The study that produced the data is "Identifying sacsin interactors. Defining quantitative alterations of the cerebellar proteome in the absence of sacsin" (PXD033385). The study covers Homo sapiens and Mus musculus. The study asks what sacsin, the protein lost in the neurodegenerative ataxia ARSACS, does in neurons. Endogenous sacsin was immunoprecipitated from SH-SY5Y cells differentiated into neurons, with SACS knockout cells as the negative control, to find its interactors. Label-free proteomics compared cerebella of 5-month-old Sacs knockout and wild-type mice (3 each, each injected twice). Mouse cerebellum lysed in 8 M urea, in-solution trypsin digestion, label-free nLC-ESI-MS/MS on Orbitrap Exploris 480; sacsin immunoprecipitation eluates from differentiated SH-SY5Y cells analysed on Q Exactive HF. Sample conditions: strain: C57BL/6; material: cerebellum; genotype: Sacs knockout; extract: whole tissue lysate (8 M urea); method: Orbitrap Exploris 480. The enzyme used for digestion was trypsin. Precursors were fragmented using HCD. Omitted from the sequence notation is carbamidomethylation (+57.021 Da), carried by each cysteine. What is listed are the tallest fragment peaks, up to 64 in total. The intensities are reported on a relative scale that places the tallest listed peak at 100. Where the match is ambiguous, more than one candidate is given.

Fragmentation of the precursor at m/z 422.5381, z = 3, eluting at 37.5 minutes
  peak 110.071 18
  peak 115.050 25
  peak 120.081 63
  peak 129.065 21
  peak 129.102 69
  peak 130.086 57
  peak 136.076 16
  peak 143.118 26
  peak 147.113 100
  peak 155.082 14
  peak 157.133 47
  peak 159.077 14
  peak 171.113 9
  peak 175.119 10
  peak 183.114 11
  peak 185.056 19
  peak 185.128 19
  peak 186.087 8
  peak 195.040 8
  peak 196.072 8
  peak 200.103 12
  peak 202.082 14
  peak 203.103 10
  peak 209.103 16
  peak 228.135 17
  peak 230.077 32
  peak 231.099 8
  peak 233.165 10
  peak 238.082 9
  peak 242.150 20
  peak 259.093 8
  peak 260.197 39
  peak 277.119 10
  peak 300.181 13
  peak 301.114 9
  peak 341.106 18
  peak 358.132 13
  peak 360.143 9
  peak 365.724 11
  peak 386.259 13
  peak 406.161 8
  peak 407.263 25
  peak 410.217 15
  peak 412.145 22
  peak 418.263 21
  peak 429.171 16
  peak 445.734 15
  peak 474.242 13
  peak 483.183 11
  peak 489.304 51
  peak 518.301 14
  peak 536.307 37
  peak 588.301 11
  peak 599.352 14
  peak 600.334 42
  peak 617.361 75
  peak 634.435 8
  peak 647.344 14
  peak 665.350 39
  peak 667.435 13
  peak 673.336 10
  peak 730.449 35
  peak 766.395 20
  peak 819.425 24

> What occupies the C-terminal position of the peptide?
K = lysine.

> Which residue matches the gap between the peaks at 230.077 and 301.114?
The gap equals 71.037 and corresponds to alanine (A), which has a residue mass of 71.037.

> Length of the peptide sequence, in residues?
Peptide length = 12 residues.

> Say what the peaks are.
{"147.113": "y(1)", "260.197": "y(2)", "407.263": "y(3)", "536.307": "y(4)", "665.350": "y(5)", "766.395": "y(6)", "230.077": "b(2)", "301.114": "b(3)", "358.132": "b(4)", "429.171": "b(5)", "129.102": "y(1)-H2O", "130.086": "y(1)-NH3", "518.301": "y(4)-H2O", "647.344": "y(5)-H2O", "819.425": "y(7)-H2O", "410.217": "y(7)-H2O++", "445.734": "y(8)-H2O++", "474.242": "y(9)-H2O++", "341.106": "b(4)-NH3", "412.145": "b(5)-NH3", "483.183": "b(6)-NH3", "202.082": "a(2)", "129.065": "int. AG", "186.087": "int. NA", "200.103": "int. AGA", "203.103": "int. TE-CO", "231.099": "int. TE", "259.093": "int. EE", "277.119": "int. EF", "406.161": "int. EEF", "120.081": "imm F"}

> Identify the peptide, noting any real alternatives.
1) DNAGAATEEFIK	very strong, 99%

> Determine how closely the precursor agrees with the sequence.
The error is -0.8 ppm relative to the theoretical m/z of 422.5385.

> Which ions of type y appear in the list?
y1, y2, y3, y4, y5 and y6.

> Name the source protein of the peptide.
Fructose-bisphosphate aldolase C (ALDOC, P09972, Homo sapiens), residues 319 to 330; it is shared, with other genes numbering 1.

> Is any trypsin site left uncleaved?
Zero.